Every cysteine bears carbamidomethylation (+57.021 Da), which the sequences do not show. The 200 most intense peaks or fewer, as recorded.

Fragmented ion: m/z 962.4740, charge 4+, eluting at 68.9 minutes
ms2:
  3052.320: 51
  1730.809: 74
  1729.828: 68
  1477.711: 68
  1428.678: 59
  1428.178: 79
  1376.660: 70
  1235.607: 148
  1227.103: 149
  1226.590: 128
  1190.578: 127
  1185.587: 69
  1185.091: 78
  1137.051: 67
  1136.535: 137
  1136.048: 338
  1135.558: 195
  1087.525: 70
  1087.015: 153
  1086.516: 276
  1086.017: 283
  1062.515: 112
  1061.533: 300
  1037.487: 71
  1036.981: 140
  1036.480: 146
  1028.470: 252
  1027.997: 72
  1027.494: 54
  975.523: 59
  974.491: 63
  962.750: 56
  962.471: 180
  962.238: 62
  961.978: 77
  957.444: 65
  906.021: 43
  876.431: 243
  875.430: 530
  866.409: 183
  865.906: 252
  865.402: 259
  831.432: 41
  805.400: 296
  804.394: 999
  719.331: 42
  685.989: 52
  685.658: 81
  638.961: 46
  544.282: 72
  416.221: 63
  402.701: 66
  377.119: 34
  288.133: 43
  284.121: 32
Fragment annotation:
y4 416.221
y5 +Q 544.282
y7 +PY 804.394
y7++ 402.701
y8 +A 875.430
y9 +V 974.491
y10 +S 1061.533
y11 +E 1190.578
y12 +W 1376.660
y13 +T 1477.711
b9 1028.470
b15 1729.828
b15++ 865.402
b17++ +PS 957.444
b19++ +SA 1036.480
b20++ +V 1086.017
b21++ +V 1135.558
b22++ +V 1185.091
b23++ +T 1235.607
b13-NH3++ 719.331
b19-H2O++ 1027.494
b23-H2O++ 1226.590
b26-NH3++ 1428.178
int(TW) 288.133
y7 isotope 805.400
b15++ isotope 865.906
b15++ 2nd isotope 866.409
y8 isotope 876.431
b19-H2O++ isotope 1027.997
b19++ isotope 1036.981
b19++ 2nd isotope 1037.487
b20++ isotope 1086.516
b20++ 2nd isotope 1087.015
b20++ 3rd isotope 1087.525
b22++ isotope 1185.587
b26-NH3++ isotope 1428.678
Rank 1: AAECVHRGFPEISFQPSSAVVVTWESVAPYQGPSR with an M+1 precursor
Confidence in the match: 90%
PTMs: only the fixed ones; Formula: C172H257N47O52S; Calculated mass: 3844.8631 Da; Intensity explained: 78%; Source protein: Nidogen-1 (NID1, P14543); Taxon: Homo sapiens; Measured neutral mass: 3845.867 Da (M+1 peak); Order not fixed by the main ion series: A1-F9, P10-Q15, P16-S17, S18-A19, P29-Y30, G32-R35

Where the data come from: The material is from Homo sapiens. Sample conditions: material: urine; method: MStern blot, Q Exactive, 75 min gradient, DDA. The protein sample was treated with trypsin for digestion. The peptide ions were fragmented by HCD.